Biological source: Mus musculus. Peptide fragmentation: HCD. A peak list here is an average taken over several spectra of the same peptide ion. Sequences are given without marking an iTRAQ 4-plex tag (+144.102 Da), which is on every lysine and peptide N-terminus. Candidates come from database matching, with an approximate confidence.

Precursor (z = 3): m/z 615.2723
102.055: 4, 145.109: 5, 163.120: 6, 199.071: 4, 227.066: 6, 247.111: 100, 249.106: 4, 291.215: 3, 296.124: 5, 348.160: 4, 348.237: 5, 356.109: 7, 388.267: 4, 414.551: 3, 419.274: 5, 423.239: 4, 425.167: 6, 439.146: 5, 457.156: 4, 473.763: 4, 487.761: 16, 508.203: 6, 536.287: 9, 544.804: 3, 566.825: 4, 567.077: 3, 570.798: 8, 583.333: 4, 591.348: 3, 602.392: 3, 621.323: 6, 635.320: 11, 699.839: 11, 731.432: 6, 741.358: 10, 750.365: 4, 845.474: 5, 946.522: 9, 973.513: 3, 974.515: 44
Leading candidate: KGQEGGEPS(+79.97)EETPM
Est. probability: 99%
Modifications: phosphorylation on S9; Backbone bonds with an ion: 7 of 13; From protein: P2Y purinoceptor 12 (P2ry12, Q9CPV9); Order taken from the database: K1-Q3, S9-E11, P13-M14
Identified fragments:
- E immonium, 102.055
- whole tag, 145.109
- y(2), 247.111
- y(3), 348.160
- b(6) 2+, 423.239
- b(7) 2+, 487.761
- b(8) 2+, 536.287
- b(9)-H3PO4 2+, 570.798
- b(3), 602.392
- b(10)-H3PO4 2+, 635.320
- b(11)-H3PO4 2+, 699.839
- b(4), 731.432
- b(12)-H3PO4 2+, 750.365
- b(6), 845.474
- a(7), 946.522
- b(7), 974.515